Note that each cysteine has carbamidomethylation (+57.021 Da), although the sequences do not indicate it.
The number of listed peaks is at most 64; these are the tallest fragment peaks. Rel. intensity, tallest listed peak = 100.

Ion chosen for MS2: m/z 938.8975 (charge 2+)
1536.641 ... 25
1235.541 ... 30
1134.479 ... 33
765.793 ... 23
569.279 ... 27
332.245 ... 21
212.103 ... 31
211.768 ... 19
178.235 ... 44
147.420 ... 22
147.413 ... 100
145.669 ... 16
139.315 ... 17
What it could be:
1. NPEETATSFSEDGW(+31.99)FK, probability 35%
Neutral mass: 1875.780 Da
Peaks accounted for:
1536.641 ... 25 [y13]
1235.541 ... 30 [y10]
1134.479 ... 33 [y9]
765.793 ... 23 [?]
569.279 ... 27 [y4]
332.245 ... 21 [?]
212.103 ... 31 [b2]
211.768 ... 19 [?]
178.235 ... 44 [?]
147.420 ... 22 [?]
147.413 ... 100 [?]
145.669 ... 16 [?]
139.315 ... 17 [?]

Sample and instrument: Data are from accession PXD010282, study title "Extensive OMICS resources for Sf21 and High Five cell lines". The study covers Spodoptera frugiperda and Trichoplusia ni. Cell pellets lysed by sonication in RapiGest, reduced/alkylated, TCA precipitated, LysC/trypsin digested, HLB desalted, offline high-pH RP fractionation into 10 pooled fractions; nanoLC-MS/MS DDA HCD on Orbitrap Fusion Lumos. Recorded for this sample: strain: High Five; material: cells; extract: tryptic peptides, high pH reversed-phase prefractionated; method: MaxQuant Andromeda peak list, HCD FTMS. Digestion was done with trypsin. Fragment m/z values are singly charged equivalents where a charge could be assigned, and as recorded otherwise.